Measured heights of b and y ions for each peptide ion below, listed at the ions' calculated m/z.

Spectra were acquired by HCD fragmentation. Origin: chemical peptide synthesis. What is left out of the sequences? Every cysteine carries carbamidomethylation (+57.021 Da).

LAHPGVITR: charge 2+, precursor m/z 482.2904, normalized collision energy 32
175.119 [40] <y1>
185.128 [20] <b2>
321.700 [90] <y6++>
322.187 [290] <b3>
389.251 [10] <y3>
390.230 [210] <y7++>
425.748 [20] <y8++>
488.319 [10] <y4>
545.341 [90] <y5>
642.393 [999] <y6>
779.452 [40] <y7>

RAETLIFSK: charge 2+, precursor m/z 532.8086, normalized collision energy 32
147.113 [383] <y1>
234.145 [744] <y2>
342.706 [42] <b6++>
357.188 [42] <b3>
381.213 [425] <y3>
458.236 [64] <b4>
494.297 [64] <y4>
571.320 [553] <b5>
684.404 [999] <b6>
831.472 [510] <b7>
918.504 [213] <b8>

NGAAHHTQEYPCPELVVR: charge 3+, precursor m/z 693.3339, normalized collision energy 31
172.072 [70] <b2>
175.119 [120] <y1>
243.109 [90] <b3>
314.146 [20] <b4>
356.721 [90] <y6++>
409.189 [120] <b8++>
436.737 [30] <y7++>
451.205 [30] <b5>
473.710 [529] <b9++>
485.263 [360] <y8++>
486.340 [100] <y4>
555.242 [290] <b10++>
566.795 [30] <y9++>
588.264 [90] <b6>
689.311 [50] <b7>
712.435 [889] <y6>
817.370 [30] <b8>
872.466 [230] <y7>
918.446 [60] <y15++>
946.413 [220] <b9>
953.965 [20] <y16++>
969.519 [999] <y8>
982.476 [20] <y17++>
1109.476 [260] <b10>
1132.582 [70] <y9>
1261.625 [20] <y10>

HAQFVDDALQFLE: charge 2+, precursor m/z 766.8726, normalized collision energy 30
148.060 [120] <y1>
209.103 [50] <b2>
261.145 [260] <y2>
337.162 [50] <b3>
407.180 [100] <b7++>
408.213 [90] <y3>
442.698 [410] <b8++>
484.230 [70] <b4>
499.241 [320] <b9++>
536.271 [30] <y4>
563.270 [50] <b10++>
583.299 [150] <b5>
636.804 [190] <b11++>
698.326 [70] <b6>
813.353 [210] <b7>
884.390 [999] <b8>
997.474 [470] <b9>
1125.532 [609] <b10>
1272.601 [210] <b11>